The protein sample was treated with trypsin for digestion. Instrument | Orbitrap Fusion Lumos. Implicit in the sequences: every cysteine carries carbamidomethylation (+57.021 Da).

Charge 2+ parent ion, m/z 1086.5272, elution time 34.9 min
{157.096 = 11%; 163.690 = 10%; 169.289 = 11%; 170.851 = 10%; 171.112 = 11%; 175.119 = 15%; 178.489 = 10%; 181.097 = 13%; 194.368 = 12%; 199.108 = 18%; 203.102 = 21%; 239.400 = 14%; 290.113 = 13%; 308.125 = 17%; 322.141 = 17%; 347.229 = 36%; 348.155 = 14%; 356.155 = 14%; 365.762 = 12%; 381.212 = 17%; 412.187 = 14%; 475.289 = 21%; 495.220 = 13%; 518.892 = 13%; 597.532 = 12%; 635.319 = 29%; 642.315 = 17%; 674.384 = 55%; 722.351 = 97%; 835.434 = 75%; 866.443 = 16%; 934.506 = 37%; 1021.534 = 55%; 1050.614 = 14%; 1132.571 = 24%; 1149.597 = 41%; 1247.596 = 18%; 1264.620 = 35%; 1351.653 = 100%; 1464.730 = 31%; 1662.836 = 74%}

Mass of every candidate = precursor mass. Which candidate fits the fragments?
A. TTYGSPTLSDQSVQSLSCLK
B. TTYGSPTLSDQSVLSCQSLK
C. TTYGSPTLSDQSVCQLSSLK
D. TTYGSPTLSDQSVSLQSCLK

Select B (TTYGSPTLSDQSVLSCQSLK).

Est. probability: 0.99
Marked peaks: {"171.11": "int PT-CO", "181.10": "int PT-H2O", "199.11": "int PT", "203.10": "b2", "290.11": "int YGS-H2O", "308.13": "int YGS", "322.14": "int TYG", "347.23": "y3", "348.16": "b3-H2O", "475.29": "y4", "635.32": "y5", "722.35": "y6", "835.43": "y7", "934.51": "y8", "1021.53": "y9", "1132.57": "y10-NH3", "1149.60": "y10", "1247.60": "y11-NH3", "1264.62": "y11", "1351.65": "y12", "1464.73": "y13", "1662.84": "y15"}